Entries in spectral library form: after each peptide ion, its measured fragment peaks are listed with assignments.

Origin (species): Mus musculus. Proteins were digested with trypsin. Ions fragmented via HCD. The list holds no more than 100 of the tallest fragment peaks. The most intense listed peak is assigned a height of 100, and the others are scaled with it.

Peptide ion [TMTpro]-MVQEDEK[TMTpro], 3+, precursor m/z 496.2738
(162.089,2)
(163.086,2)
(166.102,2)
(175.119,7)
(181.060,5)
(185.056,2)
(194.647,2)
(195.076,3)
(199.071,5)
(213.087,4)
(217.082,10) "int(ED-CO)"
(225.098,5)
(226.164,3) "y_1++"
(227.066,11) "int(ED-H2O)"
(228.134,6) "int(VQ)"
(230.170,4)
(232.177,2)
(233.179,3)
(240.098,2) "int(QE-H2O)"
(241.082,15)
(245.077,13) "int(ED)"
(258.108,5) "int(QE)"
(268.165,3)
(281.177,2)
(281.679,9) "y_2-H2O++"
(305.214,16) "cleaved tag"
(310.103,2)
(321.209,11)
(330.188,2)
(332.194,2)
(333.209,7)
(335.186,2)
(338.098,5)
(338.235,3)
(340.150,1)
(344.190,6)
(348.256,5)
(355.124,4) "int(QED-H2O)"
(356.109,6)
(358.188,4)
(359.239,9)
(373.134,3) "int(QED)"
(376.251,2)
(386.699,5)
(388.287,10)
(396.715,1)
(408.260,8) "a_1"
(435.251,4)
(436.254,94) "b_1"
(437.224,2)
(450.317,3)
(451.220,4)
(451.319,77) "y_1"
(455.740,4)
(467.744,4) "y_5-H2O++"
(474.266,3)
(487.282,3)
(487.311,2)
(491.278,14)
(499.256,5)
(507.328,9) "a_2"
(534.318,4)
(535.323,100) "b_2"
(552.349,10)
(560.299,3)
(562.351,15) "y_2-H2O"
(565.276,3)
(577.309,2)
(578.310,13)
(579.359,2)
(580.362,39) "y_2"
(587.351,6)
(620.340,2)
(635.386,4) "a_3"
(662.379,2)
(663.381,46) "b_3"
(677.377,5) "y_3-H2O"
(687.363,3)
(694.387,2)
(695.389,39) "y_3"
(716.394,5)
(749.381,3)
(764.429,2) "a_4"
(773.414,33)
(775.397,4) "b_4-NH3"
(788.408,2)
(792.424,9) "b_4"
(806.420,11) "y_4-H2O"
(824.431,24) "y_4"
(850.429,1)
(877.423,2)
(878.424,9)
(890.423,4) "b_5-NH3"
(899.442,2)
(907.450,11) "b_5"
(910.474,2)
(917.453,4)
(935.461,2) "y_5-NH3"
(997.505,2)
(1112.534,2)
Assignment confidence: secure

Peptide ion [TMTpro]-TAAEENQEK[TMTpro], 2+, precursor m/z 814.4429
(159.092,4)
(162.973,3)
(163.084,4)
(163.418,1)
(163.642,1)
(175.119,1)
(178.166,2)
(179.170,2)
(230.170,12)
(232.177,6)
(233.180,9)
(305.214,11) "cleaved tag"
(362.235,3)
(378.268,3) "a_1"
(388.252,1)
(388.287,4)
(406.262,19) "b_1"
(449.305,2) "a_2"
(451.320,22) "y_1"
(459.289,1) "b_2-H2O"
(477.299,12) "b_2"
(520.341,2) "a_3"
(548.336,13) "b_3"
(562.352,2) "y_2-H2O"
(580.362,12) "y_2"
(649.383,3) "a_4"
(662.337,2)
(677.379,16) "b_4"
(690.409,1) "y_3-H2O"
(691.395,2) "y_3-NH3"
(708.421,9) "y_3"
(778.425,3) "a_5"
(788.412,1) "b_5-H2O"
(791.933,2)
(792.428,3)
(796.433,1)
(796.923,2)
(805.438,21) "parent-H2O++"
(805.930,23) "parent-NH3++"
(806.421,17) "b_5"
(820.400,1)
(822.463,15) "y_4"
(892.471,2) "a_6"
(920.466,12) "b_6"
(921.458,1)
(933.490,2) "y_5-H2O"
(934.481,2) "y_5-NH3"
(937.492,2)
(949.438,2)
(951.505,14) "y_5"
(991.456,2)
(1017.429,2)
(1020.527,3) "a_7"
(1048.522,13) "b_7"
(1061.484,1)
(1062.541,1) "y_6-H2O"
(1080.548,11) "y_6"
(1133.571,1) "y_7-H2O"
(1149.567,3) "a_8"
(1151.586,15) "y_7"
(1159.557,1) "b_8-H2O"
(1160.537,2) "b_8-NH3"
(1163.535,1)
(1164.522,1)
(1165.516,3)
(1166.521,3)
(1177.565,21) "b_8"
(1178.553,2)
(1194.590,1)
(1195.576,5)
(1222.624,18) "y_8"
(1234.571,2)
(1236.575,1)
(1267.567,2)
(1305.596,2)
(1306.645,2)
(1307.607,3)
(1323.672,12)
(1377.691,2)
(1378.686,2)
(1395.708,9)
(1398.717,9)
(1423.717,1)
(1431.716,2)
(1432.699,2)
(1437.718,1)
(1448.730,4)
(1449.726,13)
(1452.736,4)
(1453.738,4)
(1455.735,4)
(1465.753,12)
(1466.745,65)
(1467.744,100)
(1470.754,32)
(1472.762,34)
(1478.730,1)
(1495.746,2)
(1496.742,3)
(1500.755,1)
Assignment confidence: secure

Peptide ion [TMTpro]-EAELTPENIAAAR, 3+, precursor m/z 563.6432
(152.107,2)
(158.092,1) "y_1-NH3"
(175.119,6) "y_1"
(187.144,2) "int(LT-CO)"
(197.128,1) "int(LT-H2O)"
(199.108,11) "int(TP)"
(200.139,1)
(201.087,1) "int(AE)"
(215.139,3) "int(LT)"
(227.103,12) "int(PE)"
(229.130,1) "y_2-NH3"
(246.156,2) "y_2"
(300.167,1) "y_3-NH3"
(313.151,1)
(317.193,5) "y_3"
(317.672,1)
(341.145,10) "int(PEN)"
(388.230,20) "y_4"
(401.736,4)
(412.225,2) "y_8-H2O++"
(412.716,3) "y_8-NH3++"
(415.733,2)
(421.230,35) "y_8++"
(424.739,10)
(426.235,3)
(434.258,7) "b_1"
(450.263,3)
(454.230,3) "int(PENI)"
(464.260,2)
(471.754,4) "y_9++"
(501.314,7) "y_5"
(505.296,11) "b_2"
(525.267,1) "int(PENIA)"
(551.636,1)
(551.966,2)
(557.640,6) "parent-H2O+++"
(585.803,2)
(598.331,1) "y_6-NH3"
(606.343,5) "a_3"
(615.357,29) "y_6"
(633.335,4)
(634.337,69) "b_3"
(651.353,1)
(719.428,5) "a_4"
(726.389,3) "y_7-H2O"
(727.372,2) "y_7-NH3"
(729.412,1) "b_4-H2O"
(744.399,19) "y_7"
(746.420,3)
(747.422,51) "b_4"
(755.367,4)
(804.435,5)
(820.475,3) "a_5"
(823.442,1) "y_8-H2O"
(824.426,4) "y_8-NH3"
(830.460,9) "b_5-H2O"
(841.397,2)
(841.451,100) "y_8"
(847.467,1)
(848.470,30) "b_5"
(898.474,2)
(942.500,7) "y_9"
(1055.583,1) "y_10"
Assignment confidence: secure

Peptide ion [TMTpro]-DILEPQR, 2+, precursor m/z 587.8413
(136.076,2)
(146.962,2)
(157.108,2) "y_1-H2O"
(158.092,4) "y_1-NH3"
(175.119,39) "y_1"
(198.124,3) "int(PQ-CO)"
(209.092,2)
(211.119,3)
(226.118,13) "int(PQ)"
(230.170,6)
(232.177,3)
(233.180,4)
(237.159,5)
(243.145,4)
(245.128,3)
(265.155,2)
(268.140,2)
(269.124,3)
(283.165,5)
(286.151,4) "y_2-NH3"
(305.214,4) "cleaved tag"
(311.160,2)
(337.150,2)
(340.197,3)
(346.716,4)
(365.193,2)
(366.177,8)
(375.228,1)
(382.219,2) "y_3-H2O"
(383.203,33) "y_3-NH3"
(388.288,1)
(394.234,5)
(400.230,87) "y_3"
(410.132,1)
(420.241,30) "b_1"
(451.320,9)
(505.331,2) "a_2"
(508.341,7)
(512.246,2) "y_4-NH3"
(523.358,1)
(529.272,4) "y_4"
(533.325,15) "b_2"
(555.793,3)
(562.354,1)
(565.293,2)
(566.829,2)
(578.802,2)
(578.837,8) "parent-H2O++"
(579.327,2) "parent-NH3++"
(580.363,2)
(595.373,5)
(618.413,2) "a_3"
(626.325,1)
(627.323,1)
(642.355,5) "y_5"
(646.409,25) "b_3"
(692.429,4)
(696.297,1)
(726.416,1)
(742.303,5)
(747.457,10) "a_4"
(749.447,3)
(755.440,71) "y_6"
(775.452,100) "b_4"
(828.756,1)
(846.460,2)
(853.437,3)
(864.472,4)
(870.468,5)
(872.504,2) "b_5"
(889.529,2)
(924.481,2)
(936.480,5)
(942.503,5)
(945.511,6)
(969.508,1)
(970.507,2)
(972.567,3) "a_6"
(982.552,1) "b_6-H2O"
(995.519,2)
(996.512,11)
(999.524,3)
(1000.568,10) "b_6"
(1001.528,3)
(1002.530,3)
(1012.468,2)
(1012.542,20)
(1013.465,8)
(1013.539,85)
(1014.463,9)
(1014.539,99)
(1017.475,4)
(1017.549,45)
(1018.478,6)
(1019.480,7)
(1040.536,2)
(1041.535,3)
(1042.534,6)
(1043.459,1)
(1048.557,3)
Assignment confidence: secure